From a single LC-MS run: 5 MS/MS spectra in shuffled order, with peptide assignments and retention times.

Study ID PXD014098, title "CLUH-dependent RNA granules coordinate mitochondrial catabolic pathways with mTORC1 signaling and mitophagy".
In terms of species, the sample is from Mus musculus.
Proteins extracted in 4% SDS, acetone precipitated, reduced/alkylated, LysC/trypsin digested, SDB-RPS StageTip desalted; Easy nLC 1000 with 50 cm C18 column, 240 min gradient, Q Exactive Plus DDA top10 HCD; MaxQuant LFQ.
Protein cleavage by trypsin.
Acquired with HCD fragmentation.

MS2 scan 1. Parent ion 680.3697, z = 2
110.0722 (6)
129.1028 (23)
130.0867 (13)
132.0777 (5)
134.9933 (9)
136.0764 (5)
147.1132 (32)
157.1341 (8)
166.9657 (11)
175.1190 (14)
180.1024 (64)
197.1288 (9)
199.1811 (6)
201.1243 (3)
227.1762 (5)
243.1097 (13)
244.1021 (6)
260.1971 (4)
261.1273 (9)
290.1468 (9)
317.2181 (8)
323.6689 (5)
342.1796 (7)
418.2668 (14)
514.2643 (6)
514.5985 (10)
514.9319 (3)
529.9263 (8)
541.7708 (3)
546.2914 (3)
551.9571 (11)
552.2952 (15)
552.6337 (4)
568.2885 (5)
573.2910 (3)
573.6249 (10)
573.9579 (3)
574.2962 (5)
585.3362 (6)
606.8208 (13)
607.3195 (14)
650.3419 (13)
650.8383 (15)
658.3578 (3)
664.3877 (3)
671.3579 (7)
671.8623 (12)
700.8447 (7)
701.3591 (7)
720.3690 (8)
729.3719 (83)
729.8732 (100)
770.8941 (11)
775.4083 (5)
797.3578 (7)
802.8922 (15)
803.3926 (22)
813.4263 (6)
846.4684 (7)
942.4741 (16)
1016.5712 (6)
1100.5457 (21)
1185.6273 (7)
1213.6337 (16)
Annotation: {"y1": 147.1132, "y2": 260.1971, "y3": 317.2181, "y4": 418.2668, "y7": 775.4083, "b2": 201.1243, "b5": 585.3362, "b7": 813.4263, "b8": 942.4741, "b10": 1100.5457, "b11": 1213.6337, "b11 2+": 607.3195, "y1-H2O": 129.1028, "y1-NH3": 130.0867, "b6-H2O": 664.3877, "b10-H2O 2+": 541.7708, "a11": 1185.6273, "parent-H2O 2+": 671.3579, "parent-NH3 2+": 671.8623}
Matches: {"ISVREPMQ(deam)TGIK": "secure, 99%"}
tR = 76.8 min

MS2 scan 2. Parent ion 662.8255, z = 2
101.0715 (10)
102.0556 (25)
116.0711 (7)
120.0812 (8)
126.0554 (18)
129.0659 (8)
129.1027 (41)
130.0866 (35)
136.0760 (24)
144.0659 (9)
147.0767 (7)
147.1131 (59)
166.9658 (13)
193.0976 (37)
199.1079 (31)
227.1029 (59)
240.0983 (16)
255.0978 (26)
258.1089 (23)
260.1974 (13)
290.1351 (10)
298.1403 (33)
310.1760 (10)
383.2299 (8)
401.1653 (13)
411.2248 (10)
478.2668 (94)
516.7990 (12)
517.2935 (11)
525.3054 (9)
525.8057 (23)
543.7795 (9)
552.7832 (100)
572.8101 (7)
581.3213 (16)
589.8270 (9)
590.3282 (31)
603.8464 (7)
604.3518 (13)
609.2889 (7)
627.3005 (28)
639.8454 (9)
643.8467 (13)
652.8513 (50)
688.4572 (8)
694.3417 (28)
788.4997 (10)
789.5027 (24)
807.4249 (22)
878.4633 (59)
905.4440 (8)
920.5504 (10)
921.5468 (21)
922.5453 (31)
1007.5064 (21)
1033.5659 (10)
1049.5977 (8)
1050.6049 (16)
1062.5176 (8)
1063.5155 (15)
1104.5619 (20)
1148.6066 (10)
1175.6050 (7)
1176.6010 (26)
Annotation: {"y1": 147.1131, "y2": 310.1760, "y4": 478.2668, "y6": 694.3417, "y7": 807.4249, "y8": 878.4633, "y9": 1007.5064, "y10": 1104.5619, "y10 2+": 552.7832, "y1-H2O": 129.1027, "y1-NH3": 130.0866, "y10-H2O 2+": 543.7795, "a2": 193.0976, "int. PEA": 298.1403, "int. PEAL": 411.2248, "int. PEALTD": 627.3005, "Imm-E": 102.0556, "Imm-Y": 136.0760}
Matches: {"GYPEALTDPAYK": "secure, 99%"}
tR = 91.3 min

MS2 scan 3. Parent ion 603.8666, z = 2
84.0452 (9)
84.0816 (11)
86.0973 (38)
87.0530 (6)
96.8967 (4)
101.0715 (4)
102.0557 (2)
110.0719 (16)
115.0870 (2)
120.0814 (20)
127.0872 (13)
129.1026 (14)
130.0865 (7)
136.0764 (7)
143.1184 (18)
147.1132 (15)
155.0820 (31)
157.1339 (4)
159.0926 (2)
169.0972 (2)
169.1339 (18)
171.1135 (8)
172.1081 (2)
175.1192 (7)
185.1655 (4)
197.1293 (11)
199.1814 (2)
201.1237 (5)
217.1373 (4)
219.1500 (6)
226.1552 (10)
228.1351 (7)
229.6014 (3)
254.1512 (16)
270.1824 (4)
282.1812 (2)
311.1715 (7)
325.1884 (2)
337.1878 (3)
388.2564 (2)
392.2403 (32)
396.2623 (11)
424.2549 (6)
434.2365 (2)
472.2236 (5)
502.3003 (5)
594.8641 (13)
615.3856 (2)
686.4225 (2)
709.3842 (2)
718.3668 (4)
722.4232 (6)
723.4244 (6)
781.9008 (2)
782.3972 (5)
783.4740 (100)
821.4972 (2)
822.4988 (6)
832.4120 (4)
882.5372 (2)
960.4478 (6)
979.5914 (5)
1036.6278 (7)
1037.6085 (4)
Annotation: {"y1": 147.1132, "y4": 388.2564, "y5": 502.3003, "y6": 615.3856, "y7": 686.4225, "y8": 783.4740, "y8 2+": 392.2403, "y9": 882.5372, "y10": 979.5914, "y11": 1036.6278, "b2": 171.1135, "b3": 228.1351, "b4": 325.1884, "b5": 424.2549, "y1-H2O": 129.1026, "y1-NH3": 130.0865, "a2": 143.1184, "a5": 396.2623, "parent-H2O 2+": 594.8641, "int. GP-CO": 127.0872, "int. GP": 155.0820, "int. PA": 169.0972, "int. PV-CO": 169.1339, "int. PV": 197.1293, "int. GPV": 254.1512, "int. PAI": 282.1812, "Imm-K-NH3": 84.0816, "Imm-L/I": 86.0973}
Matches: {"GIGPVPAINGALK": "secure, 99%"}
tR = 125.5 min

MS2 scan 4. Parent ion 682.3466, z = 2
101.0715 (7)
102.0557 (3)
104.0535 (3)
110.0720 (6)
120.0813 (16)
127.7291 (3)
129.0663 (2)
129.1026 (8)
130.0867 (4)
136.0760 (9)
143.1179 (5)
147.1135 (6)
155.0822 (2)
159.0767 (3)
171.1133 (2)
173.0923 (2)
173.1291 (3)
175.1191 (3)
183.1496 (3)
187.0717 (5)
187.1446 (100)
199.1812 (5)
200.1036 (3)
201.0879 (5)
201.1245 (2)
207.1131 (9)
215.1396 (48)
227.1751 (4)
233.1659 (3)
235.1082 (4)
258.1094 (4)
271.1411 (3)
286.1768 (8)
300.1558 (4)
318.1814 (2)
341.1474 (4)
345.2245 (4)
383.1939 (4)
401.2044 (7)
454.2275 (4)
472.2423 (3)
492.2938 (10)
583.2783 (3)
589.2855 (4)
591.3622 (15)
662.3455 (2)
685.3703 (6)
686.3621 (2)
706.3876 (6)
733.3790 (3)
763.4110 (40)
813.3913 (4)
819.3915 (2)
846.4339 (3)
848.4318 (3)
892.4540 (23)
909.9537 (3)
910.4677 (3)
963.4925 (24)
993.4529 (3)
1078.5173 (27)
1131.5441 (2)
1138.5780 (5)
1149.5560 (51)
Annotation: {"y3": 345.2245, "y4": 492.2938, "y5": 591.3622, "y6": 706.3876, "y7": 763.4110, "y8": 892.4540, "y9": 963.4925, "y10": 1078.5173, "y11": 1149.5560, "b2": 215.1396, "b3": 286.1768, "b4": 401.2044, "b5": 472.2423, "y2-H2O": 171.1133, "y11-H2O": 1131.5441, "b4-H2O": 383.1939, "b5-H2O": 454.2275, "b6-H2O": 583.2783, "a2": 187.1446, "int. AD-CO": 159.0767, "int. AE-CO": 173.0923, "int. AD": 187.0717, "int. AE": 201.0879, "int. ADA": 258.1094, "int. LAD": 300.1558, "Imm-E": 102.0557, "Imm-F": 120.0813}
Matches: {"TLADAEGDVFRGL": "secure, 99%"}
tR = 148.5 min

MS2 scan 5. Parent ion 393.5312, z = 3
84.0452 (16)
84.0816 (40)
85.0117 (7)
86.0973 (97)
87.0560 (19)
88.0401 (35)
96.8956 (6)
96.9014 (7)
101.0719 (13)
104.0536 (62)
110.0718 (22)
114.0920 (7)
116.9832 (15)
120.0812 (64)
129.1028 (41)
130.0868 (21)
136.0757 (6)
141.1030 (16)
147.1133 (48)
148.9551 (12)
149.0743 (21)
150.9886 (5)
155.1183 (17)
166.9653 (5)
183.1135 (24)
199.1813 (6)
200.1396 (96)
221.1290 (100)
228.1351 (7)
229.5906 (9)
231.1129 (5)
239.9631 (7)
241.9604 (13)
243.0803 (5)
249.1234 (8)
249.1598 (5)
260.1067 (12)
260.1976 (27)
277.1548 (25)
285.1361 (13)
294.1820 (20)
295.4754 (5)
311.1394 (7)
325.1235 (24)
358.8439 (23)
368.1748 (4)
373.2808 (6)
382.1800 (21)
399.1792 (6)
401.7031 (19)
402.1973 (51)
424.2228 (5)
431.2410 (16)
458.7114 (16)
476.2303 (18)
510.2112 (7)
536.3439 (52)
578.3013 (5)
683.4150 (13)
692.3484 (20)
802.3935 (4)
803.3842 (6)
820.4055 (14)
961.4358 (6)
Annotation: {"y1": 147.1133, "y2": 294.1820, "y3": 431.2410, "y5": 692.3484, "y6": 820.4055, "y7 2+": 476.2303, "b2": 228.1351, "y1-H2O": 129.1028, "y1-NH3": 130.0868, "y2-NH3": 277.1548, "y6-NH3": 803.3842, "y6-NH3 2+": 402.1973, "a1": 87.0560, "a2": 200.1396, "int. MQ": 260.1067, "int. FH": 285.1361, "int. NFH": 399.1792, "Imm-Q-NH3": 84.0452, "Imm-K-NH3": 84.0816, "Imm-L/I": 86.0973, "Imm-Q": 101.0719, "Imm-M": 104.0536, "Imm-H": 110.0718, "Imm-F": 120.0812}
Matches: {"NIMQNFHFK": "secure, 99%"}
tR = 106.0 min